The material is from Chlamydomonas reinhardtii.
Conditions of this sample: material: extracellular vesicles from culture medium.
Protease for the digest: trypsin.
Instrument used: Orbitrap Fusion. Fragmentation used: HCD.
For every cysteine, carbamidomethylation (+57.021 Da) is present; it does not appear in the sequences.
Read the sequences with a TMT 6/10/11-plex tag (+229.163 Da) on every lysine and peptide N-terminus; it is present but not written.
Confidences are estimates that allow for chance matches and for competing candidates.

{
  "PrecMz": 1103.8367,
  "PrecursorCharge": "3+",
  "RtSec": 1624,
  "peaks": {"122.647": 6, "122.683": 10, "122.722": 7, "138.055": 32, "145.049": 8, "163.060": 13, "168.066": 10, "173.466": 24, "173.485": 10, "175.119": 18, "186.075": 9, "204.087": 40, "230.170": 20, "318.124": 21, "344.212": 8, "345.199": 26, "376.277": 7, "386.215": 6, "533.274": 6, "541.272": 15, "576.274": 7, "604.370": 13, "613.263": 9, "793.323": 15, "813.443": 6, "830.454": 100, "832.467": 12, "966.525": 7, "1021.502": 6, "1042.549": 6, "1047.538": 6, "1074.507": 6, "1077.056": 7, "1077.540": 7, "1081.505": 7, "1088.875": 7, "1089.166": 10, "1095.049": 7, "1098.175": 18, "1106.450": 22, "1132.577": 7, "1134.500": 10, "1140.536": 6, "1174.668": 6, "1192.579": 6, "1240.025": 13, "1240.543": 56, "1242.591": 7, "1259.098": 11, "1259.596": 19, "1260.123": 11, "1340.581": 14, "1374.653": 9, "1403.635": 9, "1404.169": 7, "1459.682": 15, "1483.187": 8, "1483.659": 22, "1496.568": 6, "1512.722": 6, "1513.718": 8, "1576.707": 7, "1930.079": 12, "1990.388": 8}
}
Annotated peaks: y7 = 830.454, b20 2+ = 1240.543, b1 = 345.199, b8 = 1106.450, intact tag = 230.170, y22 2+ iso1 = 1259.596, y1 = 175.119, parent-NH3 3+ = 1098.175, b5 = 793.323, y22 2+ = 1259.098, b18 2+ = 1134.500, y26 2+ = 1483.187, b3 = 576.274, y9 = 1042.549, y4 = 533.274, y3 = 386.215
Interpretation: N(deam)CAGCPTDYAPVCATGWRPDPVTFPNR [strong]
Molecular formula: C140[13C]4H214N39[15N]O44S3 | Calculated monoisotopic mass: 3308.5004 Da | Mass error: -3.7 ppm | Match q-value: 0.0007 | Taxon: Chlamydomonas reinhardtii